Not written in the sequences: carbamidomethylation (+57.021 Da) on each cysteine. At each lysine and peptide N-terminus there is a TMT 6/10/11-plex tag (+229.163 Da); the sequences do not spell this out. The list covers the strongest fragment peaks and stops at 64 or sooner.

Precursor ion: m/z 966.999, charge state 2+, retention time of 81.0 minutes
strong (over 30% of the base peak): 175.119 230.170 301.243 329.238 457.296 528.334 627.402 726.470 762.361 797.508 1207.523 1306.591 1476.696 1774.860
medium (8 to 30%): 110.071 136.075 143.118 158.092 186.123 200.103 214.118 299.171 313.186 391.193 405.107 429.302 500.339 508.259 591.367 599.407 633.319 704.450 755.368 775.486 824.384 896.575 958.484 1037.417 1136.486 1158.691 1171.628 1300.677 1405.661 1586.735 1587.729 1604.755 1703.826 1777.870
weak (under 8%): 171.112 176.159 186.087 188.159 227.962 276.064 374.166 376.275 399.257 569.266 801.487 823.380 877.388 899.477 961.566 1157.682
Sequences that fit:
1. VQAVVAVCDELESER (confidence 0.99)
Modified residues: only the fixed ones | Explained intensity: 75% | Bonds covered: 12 of 14 | Stretches of unproven order: L11-E12, S13-E14
Matched peaks:
143.118 → internal-AV-CO
158.092 → y1-NH3
171.112 → internal-AV
175.119 → y1
200.103 → internal-QA
230.170 → whole tag
276.064 → internal-CD
299.171 → internal-QAV
301.243 → a1
329.238 → b1
374.166 → y3-NH3
391.193 → y3
405.107 → internal-CDE
429.302 → a2
457.296 → b2
500.339 → a3
528.334 → b3
599.407 → a4
627.402 → b4
633.319 → y5
726.470 → b5
762.361 → y6
797.508 → b6
877.388 → y7
896.575 → b7
958.484 → prec-NH3 2+
1037.417 → y8
1136.486 → y9
1171.628 → b9
1207.523 → y10
1300.677 → b10
1306.591 → y11
1405.661 → y12
1476.696 → y13
1586.735 → y14-H2O
1587.729 → y14-NH3
1604.755 → y14

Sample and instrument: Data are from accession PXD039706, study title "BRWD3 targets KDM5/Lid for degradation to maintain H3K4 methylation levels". The sample originates from Drosophila melanogaster. Conditions of this sample: material: embryos; time: 18-24 h after egg laying; extract: anti-HA immunoprecipitation; mixed conditions: BRWD3-HA IP and Oregon-R control IP, 3 replicates each. The digest was prepared with trypsin. Acquisition: HCD on Orbitrap Fusion.